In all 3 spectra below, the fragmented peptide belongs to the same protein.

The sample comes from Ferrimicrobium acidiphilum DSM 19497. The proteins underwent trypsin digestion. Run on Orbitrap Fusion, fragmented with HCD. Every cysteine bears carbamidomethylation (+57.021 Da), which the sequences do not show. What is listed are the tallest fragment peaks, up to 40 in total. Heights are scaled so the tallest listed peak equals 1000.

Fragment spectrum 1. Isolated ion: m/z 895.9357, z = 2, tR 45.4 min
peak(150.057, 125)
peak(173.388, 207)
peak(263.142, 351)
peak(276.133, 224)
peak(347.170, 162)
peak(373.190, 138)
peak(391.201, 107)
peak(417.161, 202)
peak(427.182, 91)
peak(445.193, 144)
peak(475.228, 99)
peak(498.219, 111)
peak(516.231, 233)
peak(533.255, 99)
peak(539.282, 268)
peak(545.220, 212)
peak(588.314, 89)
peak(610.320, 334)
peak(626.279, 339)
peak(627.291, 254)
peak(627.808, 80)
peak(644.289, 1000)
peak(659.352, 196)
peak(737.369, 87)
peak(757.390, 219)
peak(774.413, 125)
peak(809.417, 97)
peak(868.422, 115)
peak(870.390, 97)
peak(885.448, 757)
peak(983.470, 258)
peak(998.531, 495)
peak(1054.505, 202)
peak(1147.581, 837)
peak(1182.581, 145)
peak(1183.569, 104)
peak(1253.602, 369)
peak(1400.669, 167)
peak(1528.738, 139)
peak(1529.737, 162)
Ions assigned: 150.057 (y(1)); 263.142 (y(2)); 391.201 (y(3)); 737.369 (y(6)); 1147.581 (y(10)); 445.193 (b(4)); 516.231 (b(5)); 644.289 (b(6)); 870.390 (b(8)); 983.470 (b(9)); 1054.505 (b(10)); 1253.602 (b(12)); 1400.669 (b(13)); 1528.738 (b(14)); 373.190 (y(3)-H2O); 427.182 (b(4)-H2O); 498.219 (b(5)-H2O); 626.279 (b(6)-H2O); 276.133 (FQ internal); 347.170 (QAF internal); 417.161 (DTEA internal); 475.228 (QAFQ internal); 539.282 (PELAQ internal); 610.320 (PELAQA internal); 1529.737 (b(14) isotope)
Best candidate: VDTEAQPELAQAFQIM
Match confidence: high

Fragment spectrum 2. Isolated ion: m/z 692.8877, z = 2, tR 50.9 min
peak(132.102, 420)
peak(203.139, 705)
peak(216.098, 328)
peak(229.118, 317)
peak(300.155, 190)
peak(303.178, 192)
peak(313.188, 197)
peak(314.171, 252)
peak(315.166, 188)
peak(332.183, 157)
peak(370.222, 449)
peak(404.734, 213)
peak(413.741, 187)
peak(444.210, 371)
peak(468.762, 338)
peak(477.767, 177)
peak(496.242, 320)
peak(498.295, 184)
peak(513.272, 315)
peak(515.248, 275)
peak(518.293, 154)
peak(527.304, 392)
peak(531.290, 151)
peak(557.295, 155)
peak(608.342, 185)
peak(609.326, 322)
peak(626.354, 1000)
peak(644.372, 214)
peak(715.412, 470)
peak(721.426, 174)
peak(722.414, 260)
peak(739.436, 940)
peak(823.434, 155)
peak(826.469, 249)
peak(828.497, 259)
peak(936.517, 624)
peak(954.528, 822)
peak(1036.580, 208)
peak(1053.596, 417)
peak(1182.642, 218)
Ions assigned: 132.102 (y(1)); 203.139 (y(2)); 332.183 (y(3)); 313.188 (b(3)); 513.272 (b(5)); 626.354 (b(6)); 739.436 (b(7)); 826.469 (b(8)); 954.528 (b(9)); 1053.596 (b(10)); 1182.642 (b(11)); 314.171 (y(3)-H2O); 496.242 (b(5)-NH3); 608.342 (b(6)-H2O); 609.326 (b(6)-NH3); 721.426 (b(7)-H2O); 722.414 (b(7)-NH3); 936.517 (b(9)-H2O); 1036.580 (b(10)-NH3); 216.098 (SQ internal); 229.118 (VE internal); 300.155 (VEA internal); 315.166 (SQV internal); 444.210 (SQVE internal)
Best candidate: QALAEIISQVEAL
Match confidence: high

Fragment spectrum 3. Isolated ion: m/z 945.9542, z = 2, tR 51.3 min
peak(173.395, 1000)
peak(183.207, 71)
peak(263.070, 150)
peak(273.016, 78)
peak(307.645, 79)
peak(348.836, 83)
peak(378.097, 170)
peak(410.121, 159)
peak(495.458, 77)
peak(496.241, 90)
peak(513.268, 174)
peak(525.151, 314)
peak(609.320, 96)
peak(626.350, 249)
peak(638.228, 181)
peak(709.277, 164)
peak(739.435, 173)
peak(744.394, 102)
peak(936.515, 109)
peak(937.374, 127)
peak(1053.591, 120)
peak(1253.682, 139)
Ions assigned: 410.121 (y(3)); 525.151 (y(4)); 638.228 (y(5)); 709.277 (y(6)); 937.374 (y(8)); 513.268 (b(5)); 626.350 (b(6)); 739.435 (b(7)); 1053.591 (b(10)); 1253.682 (b(12)); 496.241 (b(5)-NH3); 609.320 (b(6)-NH3); 936.515 (b(9)-H2O); 263.070 (DM(+15.99) internal); 378.097 (DM(+15.99)D internal)
Best candidate: QALAEIISQVEALDM(+15.99)DE
Match confidence: high

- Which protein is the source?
  Thioredoxin (trxC, A0A0D8FYM1).

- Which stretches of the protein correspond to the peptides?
  VDTEAQPELAQAFQIM (55-70), QALAEIISQVEAL (94-106), QALAEIISQVEALDMDE (94-110).

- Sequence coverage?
  33 of 123 residues, which is 27%.